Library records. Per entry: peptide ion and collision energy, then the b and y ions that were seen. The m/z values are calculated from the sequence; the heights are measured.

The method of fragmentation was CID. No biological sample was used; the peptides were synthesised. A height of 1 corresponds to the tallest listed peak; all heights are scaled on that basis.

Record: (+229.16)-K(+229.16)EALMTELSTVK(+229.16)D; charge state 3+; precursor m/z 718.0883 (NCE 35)
358.739: 0.110 [b2 2+]
394.258: 0.100 [b3 2+]
450.800: 0.170 [b4 2+]
491.303: 0.250 [y2]
516.320: 0.230 [b5 2+]
566.844: 0.130 [b6 2+]
587.428: 0.060 [b1]
590.371: 0.170 [y3]
631.365: 1.000 [b7 2+]
683.378: 0.010 [y10 2+]
687.907: 0.610 [b8 2+]
691.419: 0.220 [y4]
731.423: 0.150 [b9 2+]
778.451: 0.390 [y5]
781.947: 0.100 [b10 2+]
783.418: 0.020 [y12 2+]
787.508: 0.030 [b3]
831.481: 0.060 [b11 2+]
891.535: 0.170 [y6]
900.592: 0.040 [b4]
1020.577: 0.060 [y7]
1031.632: 0.030 [b5]
1121.625: 0.050 [y8]
1252.666: 0.030 [y9]
1261.723: 0.020 [b7]
1374.807: 0.010 [b8]
1436.787: 0.010 [y11]

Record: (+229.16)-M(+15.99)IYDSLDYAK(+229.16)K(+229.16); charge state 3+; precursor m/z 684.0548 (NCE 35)
367.270: 0.020 [y2 2+]
376.276: 0.082 [y1]
377.206: 0.061 [b1]
402.789: 0.061 [y3 2+]
484.321: 1.000 [y4 2+]
490.290: 0.020 [b2]
541.834: 0.041 [y5 2+]
598.376: 0.020 [y6 2+]
641.892: 0.388 [y7 2+]
653.353: 0.020 [b3]
699.406: 0.061 [y8 2+]
733.534: 0.041 [y2]
768.380: 0.163 [b4]
780.937: 0.102 [y9 2+]
804.571: 0.041 [y3]
837.479: 0.286 [y10 2+]
967.634: 0.020 [y4]
968.496: 0.020 [b6]
1082.661: 0.020 [y5]
1083.523: 0.265 [b7]

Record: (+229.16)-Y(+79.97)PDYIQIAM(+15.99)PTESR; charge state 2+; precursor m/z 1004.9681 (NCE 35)
391.194: 0.020 [y3]
473.200: 0.370 [b1]
492.241: 0.010 [y4]
570.253: 0.010 [b2]
589.294: 0.380 [y5]
685.280: 1.000 [b3]
736.329: 0.130 [y6]
768.872: 0.020 [y13 2+]
807.367: 0.190 [y7]
848.343: 0.110 [b4]
920.451: 0.170 [y8]
961.427: 0.350 [b5]
1048.509: 0.110 [y9]
1089.486: 0.210 [b6]
1161.593: 0.070 [y10]
1202.570: 0.280 [b7]
1273.607: 0.320 [b8]
1324.657: 0.590 [y11]
1420.642: 0.270 [b9]
1536.736: 0.280 [y13]
1747.785: 0.040 [b12]
1834.817: 0.010 [b13]

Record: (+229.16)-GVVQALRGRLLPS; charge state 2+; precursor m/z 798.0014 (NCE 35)
287.192: 0.040 [b1]
316.187: 0.020 [y3]
386.260: 0.140 [b2]
399.751: 0.040 [y7 2+]
456.293: 0.010 [y8 2+]
477.308: 0.050 [b7 2+]
485.328: 0.140 [b3]
491.811: 0.020 [y9 2+]
505.819: 0.050 [b8 2+]
555.841: 0.060 [y10 2+]
583.870: 0.430 [b9 2+]
585.372: 0.100 [y5]
605.375: 0.050 [y11 2+]
613.387: 0.210 [b4]
640.412: 0.250 [b10 2+]
642.393: 0.270 [y6]
654.909: 0.020 [y12 2+]
684.424: 0.240 [b5]
696.954: 0.780 [b11 2+]
745.480: 1.000 [b12 2+]
911.578: 0.090 [y8]
953.609: 0.190 [b7]
982.616: 0.040 [y9]
1010.631: 0.060 [b8]
1110.674: 0.040 [y10]
1166.732: 0.020 [b9]
1209.743: 0.030 [y11]
1392.900: 0.020 [b11]

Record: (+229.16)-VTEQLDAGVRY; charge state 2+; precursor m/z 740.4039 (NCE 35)
329.239: 0.060 [b1]
430.286: 0.030 [b2]
494.272: 0.020 [y4]
559.329: 0.090 [b3]
565.309: 0.930 [y5]
576.288: 0.010 [y10 2+]
649.867: 0.150 [b10 2+]
680.336: 0.030 [y6]
687.387: 0.080 [b4]
793.420: 0.020 [y7]
800.472: 0.050 [b5]
915.498: 1.000 [b6]
921.479: 0.080 [y8]
986.536: 0.050 [b7]
1043.557: 0.060 [b8]
1050.521: 0.040 [y9]
1142.625: 0.040 [b9]
1151.569: 0.170 [y10]

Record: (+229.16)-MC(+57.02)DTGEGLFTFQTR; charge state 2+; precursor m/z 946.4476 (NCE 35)
276.167: 0.010 [y2]
361.211: 0.090 [b1]
404.225: 0.020 [y3]
485.261: 0.020 [y8 2+]
521.241: 0.070 [b2]
551.294: 0.040 [y4]
628.817: 0.010 [y11 2+]
636.268: 0.910 [b3]
652.341: 0.080 [y5]
737.316: 0.090 [b4]
766.346: 0.010 [y13 2+]
794.337: 0.080 [b5]
799.410: 0.130 [y6]
912.494: 0.120 [y7]
923.380: 0.500 [b6]
969.515: 0.410 [y8]
980.401: 0.160 [b7]
1093.486: 0.240 [b8]
1098.558: 0.040 [y9]
1155.579: 0.150 [y10]
1240.554: 0.200 [b9]
1256.627: 1.000 [y11]
1341.602: 0.080 [b10]
1371.654: 0.090 [y12]
1488.670: 0.040 [b11]
1531.685: 0.150 [y13]
1616.729: 0.040 [b12]
1717.776: 0.080 [b13]

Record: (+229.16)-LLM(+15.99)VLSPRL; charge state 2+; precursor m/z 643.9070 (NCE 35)
343.254: 0.500 [b1]
456.338: 0.500 [b2]
578.360: 1.000 [b8 2+]
902.558: 0.500 [b6]

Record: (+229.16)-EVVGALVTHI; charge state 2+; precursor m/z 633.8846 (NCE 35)
269.161: 0.320 [y2]
359.213: 0.050 [b1]
370.208: 0.330 [y3]
454.782: 0.010 [y9 2+]
458.281: 0.060 [b2]
469.277: 0.090 [y4]
557.350: 0.090 [b3]
568.337: 1.000 [b9 2+]
582.361: 0.060 [y5]
614.371: 0.050 [b4]
653.398: 0.010 [y6]
685.408: 0.260 [b5]
710.420: 0.040 [y7]
798.492: 0.470 [b6]
809.488: 0.030 [y8]
897.561: 0.850 [b7]
908.556: 0.040 [y9]
998.608: 0.890 [b8]

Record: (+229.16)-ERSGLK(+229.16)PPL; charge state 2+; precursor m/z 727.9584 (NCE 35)
229.155: 0.070 [y2]
326.207: 0.240 [y3]
359.213: 0.030 [b1]
386.729: 0.020 [b5 2+]
515.314: 0.060 [b2]
548.856: 0.280 [y8 2+]
565.358: 1.000 [b6 2+]
602.346: 0.020 [b3]
613.885: 0.380 [b7 2+]
659.367: 0.020 [b4]
662.411: 0.110 [b8 2+]
683.465: 0.130 [y4]
772.451: 0.090 [b5]
853.571: 0.050 [y6]
940.603: 0.090 [y7]
1096.704: 0.030 [y8]
1129.709: 0.400 [b6]
1226.762: 0.040 [b7]

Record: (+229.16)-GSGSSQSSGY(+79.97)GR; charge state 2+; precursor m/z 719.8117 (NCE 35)
232.140: 0.120 [y2]
287.192: 0.190 [b1]
374.224: 0.310 [b2]
431.245: 0.280 [b3]
461.177: 0.010 [y8 2+]
475.170: 0.180 [y3]
518.277: 0.570 [b4]
532.192: 0.270 [y4]
533.203: 0.110 [y10 2+]
576.719: 0.070 [y11 2+]
605.309: 0.650 [b5]
619.224: 0.550 [y5]
706.256: 0.650 [y6]
733.368: 1.000 [b6]
820.400: 0.570 [b7]
834.314: 0.020 [y7]
907.432: 0.460 [b8]
921.346: 0.440 [y8]
964.453: 0.280 [b9]
1008.378: 0.290 [y9]
1065.400: 0.250 [y10]
1152.432: 0.240 [y11]
1207.483: 0.200 [b10]
1264.504: 0.520 [b11]

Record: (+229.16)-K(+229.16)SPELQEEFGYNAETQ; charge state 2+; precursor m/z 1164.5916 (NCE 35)
562.247: 0.010 [y5]
587.428: 0.100 [b1]
674.460: 0.090 [b2]
700.395: 0.180 [b8 2+]
773.930: 0.160 [b9 2+]
782.332: 0.020 [y7]
802.440: 0.300 [b10 2+]
883.972: 0.260 [b11 2+]
900.555: 0.130 [b4]
929.400: 0.040 [y8]
940.993: 0.610 [b12 2+]
976.512: 0.590 [b13 2+]
1013.640: 0.140 [b5]
1041.033: 1.000 [b14 2+]
1058.443: 0.020 [y9]
1091.557: 0.440 [b15 2+]
1141.698: 0.160 [b6]
1270.741: 0.200 [b7]
1399.783: 0.290 [b8]
1428.628: 0.020 [y12]
1546.852: 0.220 [b9]
1603.873: 0.110 [b10]
1654.723: 0.040 [y14]
1741.755: 0.020 [y15]
1766.937: 0.140 [b11]
1880.979: 0.030 [b12]
1952.017: 0.010 [b13]

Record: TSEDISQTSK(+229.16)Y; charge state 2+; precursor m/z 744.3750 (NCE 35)
318.130: 0.010 [b3]
428.242: 0.020 [y5 2+]
433.157: 0.120 [b4]
528.300: 0.250 [y7 2+]
539.339: 0.220 [y2]
546.241: 0.300 [b5]
585.814: 0.020 [y8 2+]
626.371: 0.580 [y3]
633.273: 0.080 [b6]
650.335: 0.090 [y9 2+]
653.838: 0.550 [b10 2+]
693.851: 0.020 [y10 2+]
727.419: 0.570 [y4]
761.331: 0.130 [b7]
855.477: 0.240 [y5]
862.379: 0.180 [b8]
942.509: 1.000 [y6]
949.411: 0.050 [b9]
1055.593: 0.090 [y7]
1170.620: 0.060 [y8]

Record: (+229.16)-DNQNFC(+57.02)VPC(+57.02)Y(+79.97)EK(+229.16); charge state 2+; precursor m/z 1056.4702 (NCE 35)
345.197: 0.080 [b1]
376.276: 0.090 [y1]
459.240: 0.040 [b2]
505.318: 0.020 [y2]
587.299: 0.040 [b3]
701.342: 0.090 [b4]
748.348: 0.030 [y3]
827.354: 0.020 [y10 2+]
848.410: 0.130 [b5]
884.375: 0.030 [y11 2+]
908.379: 0.040 [y4]
1005.431: 1.000 [y5]
1008.441: 0.430 [b6]
1104.500: 0.130 [y6]
1107.509: 0.620 [b7]
1204.562: 0.020 [b8]
1264.531: 0.030 [y7]
1364.593: 0.020 [b9]
1411.599: 0.070 [y8]
1525.642: 0.050 [y9]
1607.622: 0.020 [b10]
1736.665: 0.050 [b11]
1767.743: 0.070 [y11]

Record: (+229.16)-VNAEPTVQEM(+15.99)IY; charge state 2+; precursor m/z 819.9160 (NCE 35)
295.165: 0.023 [y2]
329.239: 0.023 [b1]
442.201: 0.034 [y3]
443.282: 0.034 [b2]
514.319: 0.080 [b3]
571.243: 0.034 [y4]
643.361: 0.773 [b4]
699.302: 0.330 [y5]
740.414: 0.011 [b5]
798.370: 0.091 [y6]
841.462: 0.114 [b6]
940.530: 1.000 [b7]
996.471: 0.454 [y8]
1068.589: 0.239 [b8]
1125.513: 0.045 [y9]
1196.550: 0.023 [y10]
1197.631: 0.114 [b9]
1310.593: 0.034 [y11]
1344.667: 0.080 [b10]